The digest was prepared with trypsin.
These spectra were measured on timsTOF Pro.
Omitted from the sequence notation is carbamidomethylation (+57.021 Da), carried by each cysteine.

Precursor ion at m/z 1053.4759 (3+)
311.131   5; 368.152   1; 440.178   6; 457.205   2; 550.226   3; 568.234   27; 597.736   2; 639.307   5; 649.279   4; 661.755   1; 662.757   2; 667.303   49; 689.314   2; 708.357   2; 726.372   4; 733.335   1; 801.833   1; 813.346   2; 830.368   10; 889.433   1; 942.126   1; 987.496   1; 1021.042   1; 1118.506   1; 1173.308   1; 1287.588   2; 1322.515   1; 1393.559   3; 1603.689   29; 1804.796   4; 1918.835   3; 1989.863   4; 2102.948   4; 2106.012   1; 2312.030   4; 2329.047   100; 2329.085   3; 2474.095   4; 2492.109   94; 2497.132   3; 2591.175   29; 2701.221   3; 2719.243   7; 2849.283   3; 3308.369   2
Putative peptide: (pyro)-QAQEQVYPELADTVPLAQGCDENGHSYR
Match confidence: 0.90
Formula: C134H200N38O49S; Error: +0.4 ppm; Explained intensity: 91%; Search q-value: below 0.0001; Observed mass: 3157.406 Da; Order not shown by the fragments: Q1-Q3, P8-E9, D12-V14, P15-L16, G19-E22, N23-R28
Fragment ions: 311.131 [b3]; 440.178 [b4]; 457.205 [internal AQEQ]; 550.226 [b5-H2O]; 568.234 [b5]; 597.736 [y10 2+]; 639.307 [a6]; 661.755 [y11 2+]; 667.303 [b6]; 733.335 [y6]; 813.346 [b7-NH3]; 830.368 [b7]; 1287.588 [y23-NH3 2+]; 1322.515 [y11]; 1393.559 [y12]; 1603.689 [y14]; 1918.835 [y17]; 1989.863 [y18]; 2102.948 [y19]; 2312.030 [y21-NH3]; 2329.047 [y21]; 2474.095 [y22-H2O]; 2492.109 [y22]; 2591.175 [y23]; 2701.221 [y24-H2O]; 2719.243 [y24]